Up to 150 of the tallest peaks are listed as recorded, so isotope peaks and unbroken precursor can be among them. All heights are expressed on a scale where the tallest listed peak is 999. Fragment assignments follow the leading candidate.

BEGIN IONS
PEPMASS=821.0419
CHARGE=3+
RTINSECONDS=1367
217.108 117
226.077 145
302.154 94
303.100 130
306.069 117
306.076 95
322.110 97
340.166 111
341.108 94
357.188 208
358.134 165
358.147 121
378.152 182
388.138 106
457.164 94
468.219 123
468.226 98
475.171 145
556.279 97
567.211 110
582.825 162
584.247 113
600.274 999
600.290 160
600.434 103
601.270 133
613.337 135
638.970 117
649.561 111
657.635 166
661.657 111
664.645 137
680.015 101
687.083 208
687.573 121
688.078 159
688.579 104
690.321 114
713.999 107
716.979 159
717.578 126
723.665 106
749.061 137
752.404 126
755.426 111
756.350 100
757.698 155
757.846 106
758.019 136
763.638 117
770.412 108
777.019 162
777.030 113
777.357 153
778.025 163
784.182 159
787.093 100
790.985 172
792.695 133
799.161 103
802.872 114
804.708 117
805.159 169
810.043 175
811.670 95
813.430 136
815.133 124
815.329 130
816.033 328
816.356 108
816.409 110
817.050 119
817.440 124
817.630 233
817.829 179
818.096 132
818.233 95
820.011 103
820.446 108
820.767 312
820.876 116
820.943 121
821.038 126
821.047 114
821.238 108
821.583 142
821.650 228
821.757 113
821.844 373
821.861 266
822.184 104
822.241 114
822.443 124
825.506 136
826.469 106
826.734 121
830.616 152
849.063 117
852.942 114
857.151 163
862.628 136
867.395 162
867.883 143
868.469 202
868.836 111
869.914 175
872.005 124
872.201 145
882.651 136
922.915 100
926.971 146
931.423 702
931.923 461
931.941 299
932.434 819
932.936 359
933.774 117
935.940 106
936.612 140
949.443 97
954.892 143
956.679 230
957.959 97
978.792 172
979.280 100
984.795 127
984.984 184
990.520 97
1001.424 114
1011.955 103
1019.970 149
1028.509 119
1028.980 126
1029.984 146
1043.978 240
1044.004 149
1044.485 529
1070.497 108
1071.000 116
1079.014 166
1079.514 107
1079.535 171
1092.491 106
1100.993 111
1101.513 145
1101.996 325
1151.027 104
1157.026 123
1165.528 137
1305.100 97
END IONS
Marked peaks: y5 (600.274); y19++ (1079.014); b14++ (802.872); b15++ (867.395); b16++ (931.423); b18++ (1043.978); b19++ (1100.993); y3-NH3 (358.134); y18-NH3++ (1019.970); y19-NH3++ (1070.497); b3-H2O (388.138); b4-H2O (475.171); b16-NH3++ (922.915); b19-NH3++ (1092.491); a3 (378.152); precursor+++ (821.038); int. QPQN (468.219); b16++ isotope (931.923); b18++ isotope (1044.485); y19-NH3++ isotope (1071.000); y19++ isotope (1079.514)
Call: (ac)-MMTSVGTNRARGNWEQPQNQN (0.90)
Calculated monoisotopic mass: 2460.1023 Da | Bonds covered: 6 of 20 | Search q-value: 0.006 | Stretches of unproven order: M1-M2, T3-W14, P17-Q18, Q20-N21

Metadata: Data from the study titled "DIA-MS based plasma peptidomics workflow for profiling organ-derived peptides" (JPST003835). The biological material was derived from Mus musculus. Experimental condition: material: kidney; extract: endogenous peptide extract. Was there a digestion step? No, the peptides were measured without protease treatment. Run on timsTOF HT.